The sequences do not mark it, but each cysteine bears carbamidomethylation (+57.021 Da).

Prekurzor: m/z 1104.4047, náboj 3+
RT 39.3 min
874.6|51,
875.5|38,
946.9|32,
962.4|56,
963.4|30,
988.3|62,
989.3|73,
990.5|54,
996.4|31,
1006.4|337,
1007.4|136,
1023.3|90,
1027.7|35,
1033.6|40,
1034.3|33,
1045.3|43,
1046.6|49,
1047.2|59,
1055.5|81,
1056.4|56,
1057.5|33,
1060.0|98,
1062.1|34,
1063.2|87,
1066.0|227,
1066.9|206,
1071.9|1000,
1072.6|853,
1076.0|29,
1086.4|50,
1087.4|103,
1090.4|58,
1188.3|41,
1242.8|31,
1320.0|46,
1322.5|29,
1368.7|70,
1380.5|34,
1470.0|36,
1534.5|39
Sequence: DESEDTKEEEEGGEGEEEDTKES[+79.9663]EEEEK
Match confidence: 70%
Alternatives: DESEDTKEEEEGGEGEEEDT[+79.9663]KESEEEEK 15%
Localization is not certain.
From protein: Neurofilament light polypeptide (Nefl, P08551)
Residues: 501-528
Taxon: Mus musculus
Neutral mass: 3310.192 Da
Peaks accounted for (best match): y8 1087.4 | y9 +T 1188.3 | y23(2+) 1368.7 | y27(3+) 1066.0 | b9 1063.2 | y8-H3PO4 989.3 | y9-H3PO4 1090.4 | y17-H3PO4(2+) 946.9 | y19-H3PO4(2+) 1076.0 | b9-H2O 1045.3 | y26(3+) or b27-H3PO4(3+) 1023.3 | y18(2+) or y27-H2O(3+) 1060.0 | prec-H3PO4(3+) 1071.9

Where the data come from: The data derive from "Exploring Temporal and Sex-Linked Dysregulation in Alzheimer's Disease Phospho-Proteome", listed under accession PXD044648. Organism(s): Mus musculus. The sample: material: hippocampus; time: 9 months of age; extract: TiO2-enriched phosphopeptides. enzyme=trypsin. Which instrument and fragmentation? LTQ Orbitrap Elite and CID. Fragment masses are of low resolution, good to about 0.5 m/z.